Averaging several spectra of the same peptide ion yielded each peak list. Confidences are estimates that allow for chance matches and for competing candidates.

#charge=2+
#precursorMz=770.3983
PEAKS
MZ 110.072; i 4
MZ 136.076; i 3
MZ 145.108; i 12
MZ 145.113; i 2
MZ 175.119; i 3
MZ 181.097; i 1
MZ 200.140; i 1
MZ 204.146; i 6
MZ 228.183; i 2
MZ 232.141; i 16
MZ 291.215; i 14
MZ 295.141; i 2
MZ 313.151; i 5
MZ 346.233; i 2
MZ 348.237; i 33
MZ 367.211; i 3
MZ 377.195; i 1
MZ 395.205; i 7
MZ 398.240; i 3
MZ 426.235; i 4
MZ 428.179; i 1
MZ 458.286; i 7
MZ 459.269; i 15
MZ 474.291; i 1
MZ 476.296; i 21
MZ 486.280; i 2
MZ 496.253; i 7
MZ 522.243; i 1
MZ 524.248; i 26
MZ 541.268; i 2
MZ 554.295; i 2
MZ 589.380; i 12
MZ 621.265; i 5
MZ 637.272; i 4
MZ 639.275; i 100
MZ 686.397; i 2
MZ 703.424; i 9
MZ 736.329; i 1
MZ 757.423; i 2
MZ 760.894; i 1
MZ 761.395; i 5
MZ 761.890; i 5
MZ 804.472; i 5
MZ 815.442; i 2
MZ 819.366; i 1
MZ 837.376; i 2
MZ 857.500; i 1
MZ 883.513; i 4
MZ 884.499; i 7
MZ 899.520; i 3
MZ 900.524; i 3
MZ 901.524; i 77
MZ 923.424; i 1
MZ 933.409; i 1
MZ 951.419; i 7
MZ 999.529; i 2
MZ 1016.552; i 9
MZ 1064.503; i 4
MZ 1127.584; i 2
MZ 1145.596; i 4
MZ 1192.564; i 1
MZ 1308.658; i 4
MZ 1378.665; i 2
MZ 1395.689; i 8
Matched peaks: b4 = 639.275, y7 = 901.524, y2 = 348.237, b3 = 524.248, y3 = 476.296, b1 = 232.141, y3-NH3 = 459.269, y1 = 291.215, intact tag = 145.108, y4 = 589.380, y8 = 1016.552, y5 = 703.424, b7 = 951.419, a3 = 496.253, b2 = 395.205, y7-NH3 = 884.499, y3-H2O = 458.286, a1 = 204.146, parent-NH3^2 = 761.890, b4-H2O = 621.265, int. PTN = 313.151, y6 = 804.472, parent-H2O^2 = 761.395, y7-H2O = 883.513, b8 = 1064.503, y10 = 1308.658, y9 = 1145.596, int. PTNI = 426.235, a2 = 367.211, Imm-Y = 136.076, int. PTN-H2O = 295.141, int. PTNIQ = 554.295, y5-NH3 = 686.397, y9-H2O = 1127.584, y8-NH3 = 999.529, b6 = 837.376, int. DPTN = 428.179, a7 = 923.424, b6-H2O = 819.366, b7-H2O = 933.409, b9 = 1192.564, b2-H2O = 377.195, b5 = 736.329
Interpretation: (+144.10)-SYEDPTNIQGK(+144.10)
Probability correct: 99%
Other contenders: none in contention
Formula: C61[13C]6H106N16[15N]2O23; Calculated mass: 1538.7820 Da; Explained intensity: 90%; Cleavages seen: 10 of 10

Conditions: The origin of the sample is Plasmodium falciparum. Fragmentation mode: HCD.